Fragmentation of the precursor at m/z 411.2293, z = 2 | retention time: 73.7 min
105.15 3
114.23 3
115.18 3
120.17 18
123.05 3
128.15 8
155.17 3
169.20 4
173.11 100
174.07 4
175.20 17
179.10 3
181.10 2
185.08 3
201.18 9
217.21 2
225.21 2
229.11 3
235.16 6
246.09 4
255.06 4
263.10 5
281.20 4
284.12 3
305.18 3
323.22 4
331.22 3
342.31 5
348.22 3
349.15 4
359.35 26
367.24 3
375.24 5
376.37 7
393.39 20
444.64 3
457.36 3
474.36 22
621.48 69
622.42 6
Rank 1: SIFDLAR
Assignment confidence: 99%
PTMs: none
Theoretical neutral mass: 820.4443 Da
Error: -0.3 ppm
Matched intensity: 69%
Cleavages seen: 4 of 6
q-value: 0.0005
Neutral mass: 820.444 Da
Interpreted peaks:
m/z 120.17: imm(F)
m/z 173.11: a2
m/z 175.20: y1
m/z 201.18: b2
m/z 342.31: y3-NH3
m/z 348.22: b3
m/z 359.35: y3
m/z 457.36: y4-NH3
m/z 474.36: y4
m/z 621.48: y5
m/z 622.42: y5 isotope

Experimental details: The proteins were cleaved with trypsin. Ions fragmented via HCD. Fragment masses are of low resolution, good to about 0.5 m/z.